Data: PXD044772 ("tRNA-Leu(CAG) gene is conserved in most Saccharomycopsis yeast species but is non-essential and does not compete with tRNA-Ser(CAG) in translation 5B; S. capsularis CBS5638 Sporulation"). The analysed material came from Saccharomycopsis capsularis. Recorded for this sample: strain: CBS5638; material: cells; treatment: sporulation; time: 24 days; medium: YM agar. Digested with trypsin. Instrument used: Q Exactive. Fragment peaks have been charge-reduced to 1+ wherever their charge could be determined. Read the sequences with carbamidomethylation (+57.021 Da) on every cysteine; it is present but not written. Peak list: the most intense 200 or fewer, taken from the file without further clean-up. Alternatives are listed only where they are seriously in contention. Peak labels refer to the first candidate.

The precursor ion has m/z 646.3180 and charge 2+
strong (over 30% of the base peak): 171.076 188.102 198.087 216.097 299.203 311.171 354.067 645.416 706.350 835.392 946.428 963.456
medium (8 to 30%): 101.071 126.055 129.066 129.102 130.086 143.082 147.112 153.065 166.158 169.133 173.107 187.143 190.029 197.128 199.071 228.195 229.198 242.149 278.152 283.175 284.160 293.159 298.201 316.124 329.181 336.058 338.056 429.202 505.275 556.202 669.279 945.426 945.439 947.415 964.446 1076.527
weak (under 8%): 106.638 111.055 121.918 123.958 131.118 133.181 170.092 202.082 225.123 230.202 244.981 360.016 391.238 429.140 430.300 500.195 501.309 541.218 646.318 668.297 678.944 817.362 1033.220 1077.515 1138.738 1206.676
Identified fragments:
- immonium Q, 101.071
- y1-H2O, 129.102
- y1-NH3, 130.086
- y1, 147.112
- a2, 188.102
- b2-H2O, 198.087
- b2-NH3, 199.071
- internal SN, 202.082
- b2, 216.097
- internal IQ, 242.149
- y2, 278.152
- b3-H2O, 311.171
- internal SNN, 316.124
- b3, 329.181
- y3, 391.238
- y4, 505.275
- p++, 646.318
- y6, 706.350
- y7, 835.392
- y8-H2O, 945.439
- y8-NH3, 946.428
- y8, 963.456
- y9, 1076.527
Proposed peptide: NTIQESNNLMK (99%)
Modifications: none
Molecular formula: C52H90N16O20S
Explained intensity: 48%